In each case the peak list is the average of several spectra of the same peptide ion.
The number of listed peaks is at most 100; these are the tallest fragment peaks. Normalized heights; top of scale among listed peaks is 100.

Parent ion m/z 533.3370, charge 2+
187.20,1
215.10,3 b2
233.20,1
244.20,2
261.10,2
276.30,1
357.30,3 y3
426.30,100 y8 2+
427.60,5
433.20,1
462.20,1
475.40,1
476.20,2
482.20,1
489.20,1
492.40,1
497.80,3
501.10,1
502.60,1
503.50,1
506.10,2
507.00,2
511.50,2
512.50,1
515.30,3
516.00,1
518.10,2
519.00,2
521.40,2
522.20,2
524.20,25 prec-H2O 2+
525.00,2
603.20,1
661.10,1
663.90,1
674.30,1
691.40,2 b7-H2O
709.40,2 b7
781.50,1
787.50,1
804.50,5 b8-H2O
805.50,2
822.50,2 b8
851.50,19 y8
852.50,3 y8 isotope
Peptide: LTPGQLVLPK (confidence 0.90)
Mods: none
Elemental formula: C50H88N12O13
Bonds covered: 3 of 9
Protein match: Uncharacterized protein C4.03c (SPBC4.03c, Q9USS7)
Protein positions: 673-682
Taxon: Schizosaccharomyces pombe
Order taken from the database: L1-T2, P3-V7, P9-K10

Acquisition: Organism: Schizosaccharomyces pombe. The experiment used CID for fragmentation. Fragment tolerance: 0.5 m/z.